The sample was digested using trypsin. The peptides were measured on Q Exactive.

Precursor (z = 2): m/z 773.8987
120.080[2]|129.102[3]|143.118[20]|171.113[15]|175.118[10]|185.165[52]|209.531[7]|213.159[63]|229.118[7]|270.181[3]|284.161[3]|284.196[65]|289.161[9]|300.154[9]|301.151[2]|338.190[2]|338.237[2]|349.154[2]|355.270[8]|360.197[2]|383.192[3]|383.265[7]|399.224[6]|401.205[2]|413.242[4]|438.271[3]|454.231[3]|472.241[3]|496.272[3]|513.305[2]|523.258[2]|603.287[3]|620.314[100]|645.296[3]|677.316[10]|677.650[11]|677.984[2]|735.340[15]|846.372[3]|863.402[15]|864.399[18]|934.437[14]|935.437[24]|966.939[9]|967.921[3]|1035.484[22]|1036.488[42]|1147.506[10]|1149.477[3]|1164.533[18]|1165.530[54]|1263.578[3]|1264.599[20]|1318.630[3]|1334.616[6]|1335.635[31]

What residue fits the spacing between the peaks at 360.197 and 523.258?
Subtraction gives 163.061, which matches the residue mass of tyrosine (Y) (163.063).

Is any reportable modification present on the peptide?
No, there is none to report.

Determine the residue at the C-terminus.
It is arginine (R).

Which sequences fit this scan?
IVAVETAQDPYANR
ID confidence: near certain
Could also be: none

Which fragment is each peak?
m/z 175.118: y1
m/z 289.161: y2
m/z 360.197: y3
m/z 523.258: y4
m/z 620.314: y5
m/z 735.340: y6
m/z 863.402: y7
m/z 934.437: y8
m/z 1035.484: y9
m/z 1164.533: y10
m/z 213.159: b2
m/z 284.196: b3
m/z 383.265: b4
m/z 603.287: y5-17
m/z 846.372: y7-17
m/z 1147.506: y10-17
m/z 185.165: a2
m/z 355.270: a4
m/z 143.118: internal-VA-28
m/z 171.113: internal-VA
m/z 229.118: internal-VE
m/z 270.181: internal-VAV
m/z 300.154: internal-AVE
m/z 301.151: internal-TAQ
m/z 399.224: internal-VAVE
m/z 401.205: internal-AVET

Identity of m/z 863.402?
Assignment for m/z 863.402: y7, i.e. the last 7 residues (QDPYANR), charge 1+.

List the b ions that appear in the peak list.
b2, b3 and b4.